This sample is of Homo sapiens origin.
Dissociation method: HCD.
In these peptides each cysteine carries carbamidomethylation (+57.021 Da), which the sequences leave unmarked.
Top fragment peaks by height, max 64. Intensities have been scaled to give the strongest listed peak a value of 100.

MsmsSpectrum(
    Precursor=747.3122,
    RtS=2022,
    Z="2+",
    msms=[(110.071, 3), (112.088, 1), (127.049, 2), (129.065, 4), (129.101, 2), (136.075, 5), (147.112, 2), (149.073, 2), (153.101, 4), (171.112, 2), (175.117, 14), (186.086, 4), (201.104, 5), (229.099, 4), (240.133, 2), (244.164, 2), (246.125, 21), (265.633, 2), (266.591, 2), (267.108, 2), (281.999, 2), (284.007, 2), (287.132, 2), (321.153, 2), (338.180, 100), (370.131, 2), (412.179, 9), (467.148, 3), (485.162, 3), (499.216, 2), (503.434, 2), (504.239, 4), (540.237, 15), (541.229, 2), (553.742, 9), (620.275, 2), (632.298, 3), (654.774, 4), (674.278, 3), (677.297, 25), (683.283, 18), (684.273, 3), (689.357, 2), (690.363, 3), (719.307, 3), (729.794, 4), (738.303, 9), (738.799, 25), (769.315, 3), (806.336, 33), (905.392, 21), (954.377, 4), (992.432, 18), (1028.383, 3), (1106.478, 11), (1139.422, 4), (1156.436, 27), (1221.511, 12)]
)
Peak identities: 175.117 [y1 +R]; 338.180 [y2 +Y]; 540.237 [y4 +SD]; 677.297 [y5 +H]; 806.336 [y6 +E]; 992.432 [y8 +SV]; 1106.478 [y9 +N]; 553.742 [y9^2+]; 1221.511 [y10 +D]; 654.774 [y11^2+ +S]; 683.283 [y12^2+ +G]; 129.065 [b2 +GA]; 186.086 [b3 +G]; 954.377 [b10]; 1156.436 [b12 +SD]; 321.153 [y2-17]; 674.278 [y12-18^2+]; 370.131 [b5-18]; 485.162 [b6-17]; 1139.422 [b12-17]; 738.303 [p-18^2+]; 738.799 [p-17^2+]; 267.108 [internal-EH]; 110.071 [immonium H]; 112.088 [immonium R-17]; 136.075 [immonium Y]
Sequence: GAGSDNSVEHSDYR
How sure: near certain
Formula: C59H88N20O26
Calculated mass: 1492.6179 Da
Mass error: -5.4 ppm
Share of listed intensity explained: 74%
Backbone bonds with an ion: 10 of 13
Taxon: Homo sapiens